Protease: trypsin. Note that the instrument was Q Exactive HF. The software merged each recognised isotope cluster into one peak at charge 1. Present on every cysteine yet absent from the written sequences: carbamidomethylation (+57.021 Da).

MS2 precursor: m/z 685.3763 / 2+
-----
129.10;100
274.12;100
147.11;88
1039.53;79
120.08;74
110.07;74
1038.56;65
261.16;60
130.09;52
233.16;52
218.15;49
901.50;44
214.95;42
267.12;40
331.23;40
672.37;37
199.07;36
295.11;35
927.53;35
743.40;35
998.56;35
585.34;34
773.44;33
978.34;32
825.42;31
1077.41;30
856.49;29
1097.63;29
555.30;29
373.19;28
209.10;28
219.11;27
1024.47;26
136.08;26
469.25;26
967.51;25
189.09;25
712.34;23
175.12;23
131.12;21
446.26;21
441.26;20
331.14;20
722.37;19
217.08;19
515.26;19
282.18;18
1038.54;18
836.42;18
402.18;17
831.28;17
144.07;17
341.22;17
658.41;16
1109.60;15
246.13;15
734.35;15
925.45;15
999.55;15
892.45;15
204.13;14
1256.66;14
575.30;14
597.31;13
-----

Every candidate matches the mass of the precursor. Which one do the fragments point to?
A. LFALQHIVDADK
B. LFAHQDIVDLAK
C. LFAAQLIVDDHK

B

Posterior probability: 99%
Peak annotations: y1-H2O = 129.10, y1 = 147.11, b9 = 1039.53, imm(F) = 120.08, imm(H) = 110.07, y9 = 1038.56, b2 = 261.16, y1-NH3 = 130.09, a2 = 233.16, y2 = 218.15, y8 = 901.50, y3 = 331.23, y7 = 773.44, b7 = 825.42, y10(2+) = 555.30, internal AH = 209.10, internal FA = 219.11, b4 = 469.25, b6 = 712.34, y4 = 446.26, a4 = 441.26, y6 = 658.41, y10 = 1109.60, y11 = 1256.66, b5 = 597.31